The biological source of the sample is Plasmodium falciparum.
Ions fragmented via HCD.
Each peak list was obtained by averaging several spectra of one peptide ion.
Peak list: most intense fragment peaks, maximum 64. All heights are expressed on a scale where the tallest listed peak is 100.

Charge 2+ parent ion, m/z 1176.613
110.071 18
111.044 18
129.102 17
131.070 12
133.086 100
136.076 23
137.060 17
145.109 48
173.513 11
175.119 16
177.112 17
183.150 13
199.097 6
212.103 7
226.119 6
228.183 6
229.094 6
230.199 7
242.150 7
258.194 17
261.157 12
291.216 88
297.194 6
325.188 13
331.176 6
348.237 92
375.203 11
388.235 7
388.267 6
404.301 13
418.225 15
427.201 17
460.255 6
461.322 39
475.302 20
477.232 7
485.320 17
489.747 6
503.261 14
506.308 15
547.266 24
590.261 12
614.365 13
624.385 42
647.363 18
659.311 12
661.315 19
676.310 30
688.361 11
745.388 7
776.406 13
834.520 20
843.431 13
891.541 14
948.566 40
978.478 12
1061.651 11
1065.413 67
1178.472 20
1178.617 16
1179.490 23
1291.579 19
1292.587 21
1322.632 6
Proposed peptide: [iTRAQ4plex]-IC[Carbamidomethyl]EEC[Carbamidomethyl]GGDILIGGPIYIGK[iTRAQ4plex], probability 99%
PTMs: an iTRAQ 4-plex tag on the N-terminus, carbamidomethylation on C2, carbamidomethylation on C5 and an iTRAQ 4-plex tag on K19 | Calculated monoisotopic mass: 2351.2109 Da | Intensity explained: 50% | Cleavages seen: 13 of 18 | Residues the ladder does not order: C5-D8, P14-I15
Matched peaks: 291.216 is y1, 348.237 is y2, 461.322 is y3, 624.385 is y4, 834.520 is y6, 891.541 is y7, 948.566 is y8, 1061.651 is y9, 258.194 is b1, 418.225 is b2, 547.266 is b3, 676.310 is b4, 1065.413 is b8, 1291.579 is b10, 230.199 is a1, 212.103 is int. GGP, 325.188 is int. IGGP, 136.076 is immonium Y, 145.109 is whole tag, 1292.587 is b10 M+1